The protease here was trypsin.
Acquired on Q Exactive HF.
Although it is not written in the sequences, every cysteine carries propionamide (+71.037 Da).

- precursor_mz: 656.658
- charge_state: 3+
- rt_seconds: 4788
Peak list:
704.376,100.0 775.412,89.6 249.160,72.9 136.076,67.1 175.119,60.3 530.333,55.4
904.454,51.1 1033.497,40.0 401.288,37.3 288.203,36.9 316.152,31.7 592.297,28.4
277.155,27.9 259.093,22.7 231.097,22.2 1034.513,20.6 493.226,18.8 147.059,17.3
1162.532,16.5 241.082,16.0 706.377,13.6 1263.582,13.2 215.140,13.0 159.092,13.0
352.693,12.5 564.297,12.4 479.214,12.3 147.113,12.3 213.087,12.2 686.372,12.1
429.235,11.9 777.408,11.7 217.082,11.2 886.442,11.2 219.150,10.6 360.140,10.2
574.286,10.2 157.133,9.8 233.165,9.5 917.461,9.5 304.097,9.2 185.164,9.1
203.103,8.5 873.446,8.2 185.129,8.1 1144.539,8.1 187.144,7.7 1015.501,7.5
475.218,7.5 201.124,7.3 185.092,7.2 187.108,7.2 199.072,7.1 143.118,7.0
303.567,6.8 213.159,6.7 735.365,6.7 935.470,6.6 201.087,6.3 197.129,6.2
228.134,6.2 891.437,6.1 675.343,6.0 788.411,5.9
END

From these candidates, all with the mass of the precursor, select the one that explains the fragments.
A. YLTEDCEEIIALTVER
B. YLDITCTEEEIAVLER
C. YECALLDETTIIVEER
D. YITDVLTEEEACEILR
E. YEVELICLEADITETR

D. b and y ions that find a matching peak: 2 for A, 2 for B, 1 for C, 15 for D and 2 for E.

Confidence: 99%
Fragment assignments:
- y5, 704.38
- y6, 775.41
- a2, 249.16
- Y immonium, 136.08
- y1, 175.12
- y4, 530.33
- y7, 904.45
- y8, 1033.50
- y3, 401.29
- y2, 288.20
- int(TDV), 316.15
- b5, 592.30
- b2, 277.16
- int(EE), 259.09
- int(TE), 231.10
- b4, 493.23
- y9, 1162.53
- int(EE-H2O), 241.08
- y10, 1263.58
- int(IT), 215.14
- y5++, 352.69
- int(TE-H2O), 213.09
- y5-H2O, 686.37
- int(ITDV), 429.24
- int(TD), 217.08
- y7-H2O, 886.44
- int(TEE), 360.14
- b5-H2O, 574.29
- b8-H2O, 917.46
- int(CE), 304.10
- int(VL-CO), 185.16
- int(TE-CO), 203.10
- y9-H2O, 1144.54
- int(IT-CO), 187.14
- b4-H2O, 475.22
- int(TD-H2O), 199.07
- int(VL), 213.16
- b8, 935.47
- int(EA), 201.09
- int(IT-H2O), 197.13
- b7-H2O, 788.41